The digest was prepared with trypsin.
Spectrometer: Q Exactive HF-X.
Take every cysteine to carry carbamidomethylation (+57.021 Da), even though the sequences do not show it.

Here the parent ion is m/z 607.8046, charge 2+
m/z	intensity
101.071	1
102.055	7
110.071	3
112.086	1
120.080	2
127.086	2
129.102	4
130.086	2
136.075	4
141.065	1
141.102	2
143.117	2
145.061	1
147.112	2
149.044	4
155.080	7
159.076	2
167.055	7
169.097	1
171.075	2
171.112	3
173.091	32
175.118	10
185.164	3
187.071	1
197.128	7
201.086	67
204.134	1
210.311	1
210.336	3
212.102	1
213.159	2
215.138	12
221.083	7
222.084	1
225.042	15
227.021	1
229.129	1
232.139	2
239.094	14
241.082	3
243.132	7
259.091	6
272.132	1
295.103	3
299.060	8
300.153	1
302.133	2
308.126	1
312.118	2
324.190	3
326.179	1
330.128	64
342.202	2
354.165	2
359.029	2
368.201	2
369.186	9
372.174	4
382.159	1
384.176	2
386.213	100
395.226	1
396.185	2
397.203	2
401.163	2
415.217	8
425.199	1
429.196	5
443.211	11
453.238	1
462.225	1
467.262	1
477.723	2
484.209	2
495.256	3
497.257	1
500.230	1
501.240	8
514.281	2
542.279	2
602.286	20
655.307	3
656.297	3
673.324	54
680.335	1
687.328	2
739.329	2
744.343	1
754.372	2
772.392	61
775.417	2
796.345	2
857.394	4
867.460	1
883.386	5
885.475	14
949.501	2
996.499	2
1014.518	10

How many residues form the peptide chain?
It contains 11 residues.

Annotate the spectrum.
386.21: y3 | 201.09: b2 | 330.13: b3 | 772.39: y7 | 673.32: y6 | 173.09: a2 | 602.29: y5 | 885.48: y8 | 215.14: internal EI-CO | 443.21: b4 | 175.12: y1 | 1014.52: y9 | 369.19: y3-NH3 | 501.24: y4 | 415.22: a4 | 243.13: internal EI | 102.06: imm(E) | 259.09: internal EE | 372.17: internal EEI | 655.31: y6-H2O | 171.11: internal VA | 324.19: internal EIV-H2O | 241.08: internal EE-H2O | 656.30: y6-NH3 | 185.16: internal IV-CO | 368.20: y3-H2O | 302.13: a3 | 342.20: internal EIV | 542.28: b5 | 354.17: internal EEI-H2O | 312.12: b3-H2O | 213.16: internal IV | 484.21: y4-NH3 | 514.28: a5 | 996.50: y9-H2O | 143.12: internal VA-CO | 272.13: y2-NH3 | 425.20: b4-H2O | 112.09: imm(R-NH3) | 212.10: internal PN | 867.46: y8-H2O

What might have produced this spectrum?
1. AEEIVATDPNR | 0.99

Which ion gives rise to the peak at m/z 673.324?
m/z 673.324 is labelled y6, which refers to the last 6 residues (ATDPNR), charge 1+.

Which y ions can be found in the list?
y1, y3, y4, y5, y6, y7, y8 and y9.

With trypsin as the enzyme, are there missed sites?
There are none.